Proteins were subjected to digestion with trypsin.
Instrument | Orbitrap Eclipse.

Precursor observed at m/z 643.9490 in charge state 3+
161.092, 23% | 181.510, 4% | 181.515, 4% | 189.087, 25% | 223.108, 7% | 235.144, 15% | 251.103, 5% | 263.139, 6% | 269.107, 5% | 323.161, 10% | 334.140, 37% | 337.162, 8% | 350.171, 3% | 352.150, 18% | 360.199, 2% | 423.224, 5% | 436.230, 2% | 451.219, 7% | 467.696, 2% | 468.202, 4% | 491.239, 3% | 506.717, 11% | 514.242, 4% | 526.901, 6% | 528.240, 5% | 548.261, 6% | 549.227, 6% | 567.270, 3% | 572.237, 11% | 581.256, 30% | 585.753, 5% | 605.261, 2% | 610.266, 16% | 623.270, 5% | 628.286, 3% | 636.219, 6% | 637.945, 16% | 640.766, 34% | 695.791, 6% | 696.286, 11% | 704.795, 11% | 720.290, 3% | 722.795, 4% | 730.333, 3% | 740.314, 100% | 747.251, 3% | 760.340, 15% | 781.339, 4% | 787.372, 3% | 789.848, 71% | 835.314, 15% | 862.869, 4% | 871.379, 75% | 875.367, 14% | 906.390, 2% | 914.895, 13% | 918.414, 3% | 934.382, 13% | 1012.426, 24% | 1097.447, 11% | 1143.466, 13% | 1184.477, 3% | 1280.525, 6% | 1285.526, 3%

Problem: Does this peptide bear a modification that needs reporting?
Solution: None to report.

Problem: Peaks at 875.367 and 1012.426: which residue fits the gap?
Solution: That is a gap of 137.059, so it matches histidine (H) (residue mass 137.059).

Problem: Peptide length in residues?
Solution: It contains 17 residues.

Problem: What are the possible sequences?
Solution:
1. TSYVAQHMHDDPGMNAR, very strong

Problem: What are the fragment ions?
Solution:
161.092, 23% a2 | 181.510, 4% unassigned | 181.515, 4% unassigned | 189.087, 25% b2 | 223.108, 7% SY-CO internal | 235.144, 15% YV-CO internal | 251.103, 5% SY internal | 263.139, 6% YV internal | 269.107, 5% HM internal | 323.161, 10% y6^2 | 334.140, 37% b3-H2O | 337.162, 8% AQH internal | 350.171, 3% SYV internal | 352.150, 18% b3 | 360.199, 2% y3 | 423.224, 5% a4 | 436.230, 2% VAQH internal | 451.219, 7% b4 | 467.696, 2% unassigned | 468.202, 4% AQHM internal | 491.239, 3% y4 | 506.717, 11% y9^2 | 514.242, 4% unassigned | 526.901, 6% y14^3 | 528.240, 5% b9^2 | 548.261, 6% y5 | 549.227, 6% unassigned | 567.270, 3% unassigned | 572.237, 11% y10^2 | 581.256, 30% y15^3 | 585.753, 5% b10^2 | 605.261, 2% unassigned | 610.266, 16% y16^3 | 623.270, 5% unassigned | 628.286, 3% y6-NH3 | 636.219, 6% unassigned | 637.945, 16% precursor-H2O^3 | 640.766, 34% y11^2 | 695.791, 6% y12-H2O^2 | 696.286, 11% y12-NH3^2 | 704.795, 11% y12^2 | 720.290, 3% unassigned | 722.795, 4% unassigned | 730.333, 3% unassigned | 740.314, 100% y13^2 | 747.251, 3% unassigned | 760.340, 15% y7 | 781.339, 4% y14-NH3^2 | 787.372, 3% b7 | 789.848, 71% y14^2 | 835.314, 15% unassigned | 862.869, 4% y15-NH3^2 | 871.379, 75% y15^2 | 875.367, 14% y8 | 906.390, 2% y16-NH3^2 | 914.895, 13% y16^2 | 918.414, 3% b8 | 934.382, 13% unassigned | 1012.426, 24% y9 | 1097.447, 11% unassigned | 1143.466, 13% y10 | 1184.477, 3% unassigned | 1280.525, 6% y11 | 1285.526, 3% b11